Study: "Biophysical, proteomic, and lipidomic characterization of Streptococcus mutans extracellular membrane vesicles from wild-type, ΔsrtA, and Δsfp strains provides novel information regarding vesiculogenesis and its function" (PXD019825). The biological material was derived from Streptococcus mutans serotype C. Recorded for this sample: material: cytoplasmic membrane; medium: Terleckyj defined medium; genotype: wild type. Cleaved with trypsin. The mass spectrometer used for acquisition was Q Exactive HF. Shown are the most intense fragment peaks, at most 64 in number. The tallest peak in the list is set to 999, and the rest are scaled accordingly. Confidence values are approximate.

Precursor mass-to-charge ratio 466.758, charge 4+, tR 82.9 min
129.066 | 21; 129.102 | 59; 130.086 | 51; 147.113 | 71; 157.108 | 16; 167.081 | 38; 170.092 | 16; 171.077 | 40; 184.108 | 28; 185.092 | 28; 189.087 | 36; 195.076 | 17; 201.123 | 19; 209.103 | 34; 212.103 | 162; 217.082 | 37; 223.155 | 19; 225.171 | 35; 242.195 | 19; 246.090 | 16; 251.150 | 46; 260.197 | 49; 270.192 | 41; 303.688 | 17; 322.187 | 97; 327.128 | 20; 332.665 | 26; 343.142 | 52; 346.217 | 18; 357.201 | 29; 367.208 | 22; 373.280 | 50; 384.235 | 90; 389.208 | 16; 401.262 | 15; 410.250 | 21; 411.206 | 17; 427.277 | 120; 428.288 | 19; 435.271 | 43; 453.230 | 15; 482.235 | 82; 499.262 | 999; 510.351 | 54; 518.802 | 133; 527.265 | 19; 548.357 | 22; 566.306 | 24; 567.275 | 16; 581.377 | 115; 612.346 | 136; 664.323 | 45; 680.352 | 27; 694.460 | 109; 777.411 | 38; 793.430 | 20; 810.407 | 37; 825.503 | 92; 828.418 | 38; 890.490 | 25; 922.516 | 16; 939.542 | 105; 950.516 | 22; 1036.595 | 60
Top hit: RINDLTDPNMLAHLLK
Posterior probability: 99%
Modifications: none
Chemical formula: C81H138N24O24S
Explained intensity: 80%
Bonds covered: 13 of 15
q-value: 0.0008
Protein: Glyceraldehyde-3-phosphate dehydrogenase (gapC, Q8DVV3)
Protein's organism: Streptococcus mutans
Measured neutral mass: 1863.003 Da
Specificity: one end was not made by the enzyme
Annotation: 129.10: y1-H2O | 130.09: y1-NH3 | 147.11: y1 | 184.11: b3-NH3²⁺ | 189.09: TD-CO internal | 209.10: AH internal | 212.10: PN internal | 217.08: TD internal | 223.16: HL-CO internal | 242.20: a2 | 246.09: NM internal | 251.15: HL internal | 260.20: y2 | 270.19: b2 | 322.19: LAH internal | 327.13: DPN internal | 343.14: PNM internal | 357.20: b6²⁺ | 367.21: b3-NH3 | 373.28: y3 | 384.24: b3 | 435.27: LAHL internal | 453.23: MLAH internal | 482.24: b4-NH3 | 499.26: b4 | 518.80: y9²⁺ | 527.27: PNMLA internal | 581.38: y5 | 612.35: b5 | 664.32: PNMLAH internal | 694.46: y6 | 810.41: b7-H2O | 825.50: y7 | 828.42: b7 | 922.52: y8-NH3 | 939.54: y8 | 1036.60: y9